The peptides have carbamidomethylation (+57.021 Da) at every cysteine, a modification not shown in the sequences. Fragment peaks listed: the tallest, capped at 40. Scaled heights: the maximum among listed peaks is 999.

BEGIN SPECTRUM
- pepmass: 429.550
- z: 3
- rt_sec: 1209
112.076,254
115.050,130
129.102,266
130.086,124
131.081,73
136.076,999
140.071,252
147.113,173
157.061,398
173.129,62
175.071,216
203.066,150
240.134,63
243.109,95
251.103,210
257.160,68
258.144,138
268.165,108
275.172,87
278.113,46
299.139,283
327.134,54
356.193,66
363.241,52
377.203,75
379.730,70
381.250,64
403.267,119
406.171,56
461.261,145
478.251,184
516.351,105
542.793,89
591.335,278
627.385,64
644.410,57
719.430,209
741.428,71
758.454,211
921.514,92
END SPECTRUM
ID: SDYYNQLKQK (prob. 99%)
Chemical formula: C57H87N15O19 | Monoisotopic mass: 1285.6303 Da | Bond coverage: 8 of 9 | Measured neutral mass: 1285.628 Da | Order not shown by the fragments: S1-D2
Matched peaks: 129.10 = y1-18; 130.09 = y1-17; 136.08 = immonium Y; 147.11 = y1; 175.07 = a2; 203.07 = b2; 243.11 = NQ internal; 257.16 = y2-18; 258.14 = y2-17; 275.17 = y2; 278.11 = YN internal; 299.14 = YY-28 internal; 327.13 = YY internal; 356.19 = NQL internal; 379.73 = y6^2; 403.27 = y3; 406.17 = YNQ internal; 461.26 = y7^2; 516.35 = y4; 542.79 = y8^2; 627.39 = y5-17; 644.41 = y5; 741.43 = y6-17; 758.45 = y6; 921.51 = y7

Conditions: Fragmentation was carried out by HCD. The peptides are synthetic standards.